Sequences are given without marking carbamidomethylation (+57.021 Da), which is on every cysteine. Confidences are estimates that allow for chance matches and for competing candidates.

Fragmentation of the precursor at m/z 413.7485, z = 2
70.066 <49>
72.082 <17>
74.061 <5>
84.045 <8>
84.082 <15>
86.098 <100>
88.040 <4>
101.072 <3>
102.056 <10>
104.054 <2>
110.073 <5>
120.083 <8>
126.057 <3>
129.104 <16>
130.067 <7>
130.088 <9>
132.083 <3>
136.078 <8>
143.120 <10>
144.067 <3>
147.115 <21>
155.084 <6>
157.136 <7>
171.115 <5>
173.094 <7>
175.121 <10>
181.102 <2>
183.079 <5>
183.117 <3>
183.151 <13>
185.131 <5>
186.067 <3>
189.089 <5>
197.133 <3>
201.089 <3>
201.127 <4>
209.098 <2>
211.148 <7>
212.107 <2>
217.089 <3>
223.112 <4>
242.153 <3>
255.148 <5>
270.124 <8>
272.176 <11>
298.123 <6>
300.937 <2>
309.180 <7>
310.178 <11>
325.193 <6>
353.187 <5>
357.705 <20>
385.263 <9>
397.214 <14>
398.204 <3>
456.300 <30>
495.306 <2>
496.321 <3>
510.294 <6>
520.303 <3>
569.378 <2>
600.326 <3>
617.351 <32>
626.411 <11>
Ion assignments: 86.10 (imm(L/I)) | 70.07 (imm(P)) | 456.30 (y4) | 183.15 (int(LP-CO)) | 626.41 (y6) | 272.18 (y2) | 143.12 (int(GL-CO)) | 175.12 (y1) | 102.06 (a1) | 385.26 (y3) | 84.05 (imm(E-H2O)) | 173.09 (a2) | 157.14 (int(LA-CO)) | 211.15 (int(LP)) | 183.08 (b2-H2O) | 353.19 (b4-H2O) | 255.15 (y2-NH3) | 185.13 (int(LA)) | 171.12 (int(GL)) | 201.09 (b2) | 242.15 (int(AGL)) | 569.38 (y5)
ID: EAGLALPR
Assignment confidence: high, 99%
Error: +14.0 ppm
Explained intensity: 52%
Cleavages seen: 6 of 7
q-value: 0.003
Taxon: Homo sapiens
Observed mass: 825.482 Da
Termini: one end was not made by the enzyme
Order not shown by the fragments: E1-A2

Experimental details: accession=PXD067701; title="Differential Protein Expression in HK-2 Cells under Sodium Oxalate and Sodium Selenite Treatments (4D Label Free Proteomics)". The sample was taken from Homo sapiens. The sample: strain: HK-2; material: cells; treatment: sodium oxalate. Proteolysis: trypsin. The spectra come from Q Exactive, and fragmentation was by HCD.